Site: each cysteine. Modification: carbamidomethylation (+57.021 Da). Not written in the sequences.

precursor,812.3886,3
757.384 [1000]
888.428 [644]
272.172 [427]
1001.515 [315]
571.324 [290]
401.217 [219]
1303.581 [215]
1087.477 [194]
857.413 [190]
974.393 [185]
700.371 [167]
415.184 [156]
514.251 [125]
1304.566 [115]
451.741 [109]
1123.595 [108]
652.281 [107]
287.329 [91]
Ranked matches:
  VEDAVESDEIFSLLMGEAVEPR 90%
Modified residues: none | Mass error: -5.5 ppm | Bond coverage: 11 of 21 | Species: Myxococcus xanthus | Measured neutral mass: 2434.144 Da | Order not fixed by the main ion series: V1-A4, E6-E9, F11-L13, A18-V19, P21-R22
Ion assignments:
757.384  y7
888.428  y8
272.172  y2
1001.515  y9
571.324  y5
401.217  y3
1303.581  b12-H2O
1087.477  b10
974.393  b9
700.371  y6
415.184  b4
514.251  b5

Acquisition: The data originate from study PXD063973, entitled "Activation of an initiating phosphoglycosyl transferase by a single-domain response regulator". Species sampled: Myxococcus xanthus DK 1622. Sample conditions: strain: DK1622 background; material: cells. Digestion was done with trypsin. The fragmentation method was HCD, and the measurements were made on Orbitrap Exploris 480.